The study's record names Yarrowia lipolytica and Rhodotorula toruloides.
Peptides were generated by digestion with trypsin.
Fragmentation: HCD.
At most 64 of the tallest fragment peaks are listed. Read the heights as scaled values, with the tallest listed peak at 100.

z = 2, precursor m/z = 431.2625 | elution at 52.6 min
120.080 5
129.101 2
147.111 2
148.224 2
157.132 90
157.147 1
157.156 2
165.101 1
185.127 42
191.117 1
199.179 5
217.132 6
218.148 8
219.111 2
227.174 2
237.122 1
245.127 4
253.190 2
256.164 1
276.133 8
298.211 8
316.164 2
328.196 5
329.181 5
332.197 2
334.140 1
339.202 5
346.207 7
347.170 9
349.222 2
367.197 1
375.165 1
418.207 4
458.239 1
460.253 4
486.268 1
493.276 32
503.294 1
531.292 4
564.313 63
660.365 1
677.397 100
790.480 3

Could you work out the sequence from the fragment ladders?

Neutral mass 860.510 Da (precursor m/z 431.2625, 2+).

y ions: C-terminus first, starting mass water plus a proton (19.018):
y1 147.111: +128.093 = K
y2 218.148: +71.037 = A
y3 346.207: +128.059 = Q
y4 493.276: +147.069 = F
y5 564.313: +71.037 = A
y6 677.397: +113.084 = L/I
y7 790.480: +113.083 = L/I
Between the last y ion and the whole peptide (MH+): 71.04 = A

From the N-terminus, the b series, with one proton (1.007) as its origin:
b2 185.127: +184.120 = a gap consistent with A + L/I
b3 298.211: +113.084 = L/I

Spectrum assigned to ALLAFQAK (calc. 860.512 Da). The steps do not tell L from I, so the letters chosen there are not shown by the ladders.

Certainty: 0.99
Matched peaks: 147.111 (y(1)); 218.148 (y(2)); 346.207 (y(3)); 493.276 (y(4)); 564.313 (y(5)); 677.397 (y(6)); 339.202 (y(6)(2+)); 790.480 (y(7)); 185.127 (b(2)); 298.211 (b(3)); 129.101 (y(1)-H2O); 328.196 (y(3)-H2O); 329.181 (y(3)-NH3); 660.365 (y(6)-NH3); 157.132 (a(2)); 191.117 (int. AF-CO); 199.179 (int. LL-CO); 219.111 (int. AF); 227.174 (int. LL); 276.133 (int. FQ); 332.197 (int. LAF); 347.170 (int. AFQ); 418.207 (int. AFQA); 460.253 (int. LAFQ); 120.080 (imm. F)